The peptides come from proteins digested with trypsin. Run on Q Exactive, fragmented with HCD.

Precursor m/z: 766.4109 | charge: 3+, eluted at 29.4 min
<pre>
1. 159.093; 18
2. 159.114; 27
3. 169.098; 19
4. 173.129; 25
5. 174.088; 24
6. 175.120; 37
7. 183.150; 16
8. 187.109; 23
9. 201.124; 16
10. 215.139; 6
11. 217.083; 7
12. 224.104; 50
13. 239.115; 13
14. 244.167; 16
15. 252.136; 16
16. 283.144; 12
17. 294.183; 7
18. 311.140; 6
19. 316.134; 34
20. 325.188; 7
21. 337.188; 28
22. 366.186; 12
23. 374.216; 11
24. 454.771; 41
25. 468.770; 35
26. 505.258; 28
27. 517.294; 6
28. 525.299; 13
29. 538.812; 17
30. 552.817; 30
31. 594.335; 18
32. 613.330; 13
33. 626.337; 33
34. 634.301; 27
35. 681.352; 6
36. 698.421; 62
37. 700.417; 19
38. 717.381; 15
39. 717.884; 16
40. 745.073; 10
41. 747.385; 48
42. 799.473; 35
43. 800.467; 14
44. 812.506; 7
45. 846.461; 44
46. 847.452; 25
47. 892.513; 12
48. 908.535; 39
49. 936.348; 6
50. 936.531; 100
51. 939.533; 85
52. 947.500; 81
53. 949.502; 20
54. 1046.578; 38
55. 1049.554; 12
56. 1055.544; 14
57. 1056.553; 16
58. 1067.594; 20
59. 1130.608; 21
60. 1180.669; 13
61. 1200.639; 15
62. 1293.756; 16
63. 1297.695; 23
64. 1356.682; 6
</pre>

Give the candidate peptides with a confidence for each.
#1 VTLRLDTHPAM[+15.9949]VTVLEMGAAR, 99%

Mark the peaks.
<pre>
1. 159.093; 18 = unassigned
2. 159.114; 27 = unassigned
3. 169.098; 19 = PA internal
4. 173.129; 25 = a2
5. 174.088; 24 = unassigned
6. 175.120; 37 = y1
7. 183.150; 16 = unassigned
8. 187.109; 23 = unassigned
9. 201.124; 16 = b2
10. 215.139; 6 = TL internal
11. 217.083; 7 = DT internal
12. 224.104; 50 = unassigned
13. 239.115; 13 = TH internal
14. 244.167; 16 = unassigned
15. 252.136; 16 = unassigned
16. 283.144; 12 = unassigned
17. 294.183; 7 = unassigned
18. 311.140; 6 = unassigned
19. 316.134; 34 = PAM[+15.9949] internal
20. 325.188; 7 = unassigned
21. 337.188; 28 = unassigned
22. 366.186; 12 = unassigned
23. 374.216; 11 = y4
24. 454.771; 41 = unassigned
25. 468.770; 35 = b8 2+
26. 505.258; 28 = y5
27. 517.294; 6 = b9 2+
28. 525.299; 13 = unassigned
29. 538.812; 17 = unassigned
30. 552.817; 30 = b10 2+
31. 594.335; 18 = unassigned
32. 613.330; 13 = unassigned
33. 626.337; 33 = b11 2+
34. 634.301; 27 = y6
35. 681.352; 6 = y13 2+
36. 698.421; 62 = b6
37. 700.417; 19 = unassigned
38. 717.381; 15 = b13-H2O 2+
39. 717.884; 16 = b13-NH3 2+
40. 745.073; 10 = unassigned
41. 747.385; 48 = y7
42. 799.473; 35 = b7
43. 800.467; 14 = unassigned
44. 812.506; 7 = unassigned
45. 846.461; 44 = y8
46. 847.452; 25 = unassigned
47. 892.513; 12 = unassigned
48. 908.535; 39 = a8
49. 936.348; 6 = unassigned
50. 936.531; 100 = b8
51. 939.533; 85 = unassigned
52. 947.500; 81 = y9
53. 949.502; 20 = unassigned
54. 1046.578; 38 = y10
55. 1049.554; 12 = unassigned
56. 1055.544; 14 = unassigned
57. 1056.553; 16 = unassigned
58. 1067.594; 20 = unassigned
59. 1130.608; 21 = unassigned
60. 1180.669; 13 = unassigned
61. 1200.639; 15 = unassigned
62. 1293.756; 16 = unassigned
63. 1297.695; 23 = y13-CH4SO
64. 1356.682; 6 = unassigned
</pre>

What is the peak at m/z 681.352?
The signal at m/z 681.352 is annotated y13 2+: the last 13 residues (PAMVTVLEMGAAR), charge 2+.

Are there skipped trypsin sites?
1 altogether: after R4.

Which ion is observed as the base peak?
What appears at m/z 936.531 is b8, namely the first 8 residues (VTLRLDTH), charge 1+.